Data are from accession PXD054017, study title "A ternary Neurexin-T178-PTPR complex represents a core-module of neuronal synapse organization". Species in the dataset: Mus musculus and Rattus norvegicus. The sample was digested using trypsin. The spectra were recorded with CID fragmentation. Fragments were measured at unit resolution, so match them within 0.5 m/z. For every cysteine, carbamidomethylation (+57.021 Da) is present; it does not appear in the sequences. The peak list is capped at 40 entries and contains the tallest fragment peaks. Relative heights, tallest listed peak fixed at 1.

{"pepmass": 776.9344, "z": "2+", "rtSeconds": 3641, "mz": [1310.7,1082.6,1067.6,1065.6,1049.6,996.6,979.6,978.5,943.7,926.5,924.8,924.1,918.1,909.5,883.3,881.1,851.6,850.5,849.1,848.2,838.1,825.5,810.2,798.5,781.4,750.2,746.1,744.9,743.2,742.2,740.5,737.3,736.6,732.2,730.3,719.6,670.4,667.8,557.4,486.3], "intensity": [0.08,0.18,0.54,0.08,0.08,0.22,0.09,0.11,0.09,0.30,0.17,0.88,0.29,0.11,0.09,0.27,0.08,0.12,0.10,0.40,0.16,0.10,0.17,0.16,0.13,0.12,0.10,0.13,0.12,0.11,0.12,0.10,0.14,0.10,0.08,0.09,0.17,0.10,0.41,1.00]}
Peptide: LEDLK(fo)QQLAPLEK - 90%
Modifications: formylation on K5 | Theoretical neutral mass: 1551.8508 Da | Explained intensity: 43% | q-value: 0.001 | Protein's organism: Mus musculus | Observed mass: 1551.854 Da | Residues whose order the peaks leave open: L1-E2, D3-L4, P10-K13
Peaks accounted for:
486.3  y4
557.4  y5
670.4  y6
798.5  y7
909.5  y8-17
926.5  y8
978.5  b8-18
996.6  b8
1049.6  b9-18
1067.6  b9
1082.6  y9
1310.7  y11